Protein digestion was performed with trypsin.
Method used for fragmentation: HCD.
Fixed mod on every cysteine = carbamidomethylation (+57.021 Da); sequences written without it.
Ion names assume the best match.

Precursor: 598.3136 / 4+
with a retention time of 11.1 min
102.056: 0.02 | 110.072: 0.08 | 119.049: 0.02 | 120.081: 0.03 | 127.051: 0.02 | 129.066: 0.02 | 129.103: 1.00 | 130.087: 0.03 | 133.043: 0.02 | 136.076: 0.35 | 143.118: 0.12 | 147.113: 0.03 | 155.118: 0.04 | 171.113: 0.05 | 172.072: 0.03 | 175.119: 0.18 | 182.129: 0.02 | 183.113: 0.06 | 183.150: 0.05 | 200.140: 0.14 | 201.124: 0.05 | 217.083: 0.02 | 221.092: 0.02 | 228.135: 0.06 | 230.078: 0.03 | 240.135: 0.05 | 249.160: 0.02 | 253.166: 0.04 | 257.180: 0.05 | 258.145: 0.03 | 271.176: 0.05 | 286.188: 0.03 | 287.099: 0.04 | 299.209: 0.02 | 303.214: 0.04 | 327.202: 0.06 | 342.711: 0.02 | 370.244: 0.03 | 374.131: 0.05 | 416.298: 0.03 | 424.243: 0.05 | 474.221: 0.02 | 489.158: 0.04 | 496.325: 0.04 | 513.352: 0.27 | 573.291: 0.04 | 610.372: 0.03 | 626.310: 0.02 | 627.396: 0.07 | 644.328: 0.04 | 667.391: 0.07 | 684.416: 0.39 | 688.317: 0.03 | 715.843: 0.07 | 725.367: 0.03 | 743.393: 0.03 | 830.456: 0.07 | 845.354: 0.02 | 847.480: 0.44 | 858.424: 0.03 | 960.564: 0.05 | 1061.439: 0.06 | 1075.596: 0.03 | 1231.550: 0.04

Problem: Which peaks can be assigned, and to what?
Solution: {"102.056": "imm E", "136.076": "imm Y", "143.118": "int(AV-CO)", "171.113": "int(AV)", "172.072": "int(GN)", "175.119": "y1", "182.129": "b2-H2O", "183.113": "b2-NH3", "200.140": "b2", "217.083": "int(SE)", "221.092": "int(YG)", "230.078": "int(ND)", "240.135": "int(EK-H2O)", "253.166": "b3-H2O", "257.180": "y4^2", "258.145": "int(EK)", "271.176": "b3", "286.188": "y2-NH3", "287.099": "int(GND)", "299.209": "int(KAV)", "303.214": "y2", "342.711": "y6^2", "370.244": "b4", "374.131": "int(DSGN)", "416.298": "y3", "424.243": "y7^2", "474.221": "int(SEKE)", "496.325": "y4-NH3", "513.352": "y4", "610.372": "y5-NH3", "627.396": "y5", "667.391": "y6-NH3", "684.416": "y6", "715.843": "b14^2", "830.456": "y7-NH3", "847.480": "y7", "960.564": "y8", "1075.596": "y9"}

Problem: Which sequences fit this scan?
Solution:
1) AKAVSEKEVDSGNDIYGNPIKR | almost certain, 99%

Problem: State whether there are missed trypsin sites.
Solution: The chain stayed uncut after K2, K7 and K21, which makes 3.

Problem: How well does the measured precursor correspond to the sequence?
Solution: The error is +0.6 ppm relative to the theoretical m/z of 598.3132.

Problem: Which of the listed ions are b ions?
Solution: b2, b3, b4 and b14.